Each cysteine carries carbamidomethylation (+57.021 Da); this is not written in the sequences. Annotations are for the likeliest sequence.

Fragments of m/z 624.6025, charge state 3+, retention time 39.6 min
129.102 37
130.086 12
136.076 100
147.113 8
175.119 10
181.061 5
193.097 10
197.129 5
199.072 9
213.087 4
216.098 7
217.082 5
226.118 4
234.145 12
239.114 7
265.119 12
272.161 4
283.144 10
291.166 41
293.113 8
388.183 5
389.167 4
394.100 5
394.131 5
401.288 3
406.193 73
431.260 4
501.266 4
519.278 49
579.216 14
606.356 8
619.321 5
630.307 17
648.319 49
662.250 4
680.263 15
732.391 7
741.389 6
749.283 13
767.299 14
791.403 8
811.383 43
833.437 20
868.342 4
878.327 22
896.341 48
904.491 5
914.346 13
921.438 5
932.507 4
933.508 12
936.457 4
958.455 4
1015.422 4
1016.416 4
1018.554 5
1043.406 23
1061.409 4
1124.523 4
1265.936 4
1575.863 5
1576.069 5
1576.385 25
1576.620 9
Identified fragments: y1 +K (147.11), y2 +S (234.15), y3 +G (291.17), y4 +N(deam) (406.19), y5 +L (519.28), y6 +E (648.32), y7 +Y (811.38), y8 +F (958.46), b8 (914.35), b9 +F (1061.41), y1-18 (129.10), y1-17 (130.09), y4-18 (388.18), y4-17 (389.17), y5-18 (501.27), y6-18 (630.31), b5-18 (579.22), b6-18 (680.26), b7-18 (767.30), b8-18 (896.34), b9-18 (1043.41), a2 (217.08), int NT (216.10), int TH (239.11), int YE-28 (265.12), int YE (293.11), imm Y (136.08)
Peptide candidates:
1) EDNTHTSEFYELN(deam)GSK	0.99
Calculated monoisotopic mass: 1870.7857 Da | Mass error: -0.0 ppm | Explained intensity: 70% | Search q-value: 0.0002 | Precursor neutral mass: 1870.786 Da

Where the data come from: Sampled organism(s): Schistosoma mansoni. Conditions of this sample: material: esophageal fragment; time: adult, 45 days after mouse infection. Protease: trypsin.